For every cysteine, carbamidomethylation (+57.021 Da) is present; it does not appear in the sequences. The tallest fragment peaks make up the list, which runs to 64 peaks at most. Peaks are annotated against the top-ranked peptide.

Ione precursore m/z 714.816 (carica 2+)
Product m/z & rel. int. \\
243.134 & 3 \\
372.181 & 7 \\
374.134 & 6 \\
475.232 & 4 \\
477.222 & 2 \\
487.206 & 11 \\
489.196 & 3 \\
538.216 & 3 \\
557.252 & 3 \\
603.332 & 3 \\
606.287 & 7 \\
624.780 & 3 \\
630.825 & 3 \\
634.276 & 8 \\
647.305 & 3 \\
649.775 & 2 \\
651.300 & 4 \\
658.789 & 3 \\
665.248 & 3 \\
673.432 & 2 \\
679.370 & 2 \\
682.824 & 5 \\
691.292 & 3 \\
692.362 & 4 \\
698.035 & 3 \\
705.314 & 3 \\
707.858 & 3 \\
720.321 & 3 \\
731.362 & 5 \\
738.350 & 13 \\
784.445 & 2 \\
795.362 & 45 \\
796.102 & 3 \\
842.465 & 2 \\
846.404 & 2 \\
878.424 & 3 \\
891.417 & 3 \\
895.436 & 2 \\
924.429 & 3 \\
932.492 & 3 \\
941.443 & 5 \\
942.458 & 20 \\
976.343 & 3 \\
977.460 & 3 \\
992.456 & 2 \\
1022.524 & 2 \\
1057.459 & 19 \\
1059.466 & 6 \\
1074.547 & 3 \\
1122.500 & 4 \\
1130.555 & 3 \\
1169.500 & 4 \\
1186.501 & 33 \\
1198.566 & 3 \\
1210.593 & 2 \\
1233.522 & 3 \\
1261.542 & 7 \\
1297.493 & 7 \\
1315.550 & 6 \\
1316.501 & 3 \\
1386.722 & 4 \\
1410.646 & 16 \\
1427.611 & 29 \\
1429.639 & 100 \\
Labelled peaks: 538.216 y4 | 651.300 y5 +L | 738.350 y6 +S | 795.362 y7 +G | 1057.459 y9 +DF | 1186.501 y10 +E | 1315.550 y11 +E | 243.134 b2 +IE | 372.181 b3 +E | 487.206 b4 +D | 634.276 b5 +F | 691.292 b6 +G | 891.417 b8 +SL | 720.321 y6-H2O | 731.362 y7-CH4SO | 924.429 y8-H2O | 1122.500 y10-CH4SO | 649.775 y11-NH3^2 | 682.824 parent-CH4SO^2
Candidate peptides:
1. IEEDFGSLDQ(+0.98)M(+15.99)K	95%
Modified residues: deamidation on Q10 and oxidation on M11
Molecular formula: C60H93N13O25S
Matched intensity: 37%
Backbone bonds with an ion: 8 of 11
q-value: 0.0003
Order taken from the database: D9-K12

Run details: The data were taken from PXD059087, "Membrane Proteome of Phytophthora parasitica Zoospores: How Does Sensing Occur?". The sample originates from Phytophthora nicotianae. The sample: material: zoospore flagella membrane fraction; time: zoospore stage; medium: V8 liquid medium, then 2% water agar for 7 days, zoospores released in water; extract: membrane-enriched (Mem-PER), SDS-PAGE gel band in-gel tryptic digest. Protein digestion was performed with trypsin. Acquisition instrument: timsTOF Pro.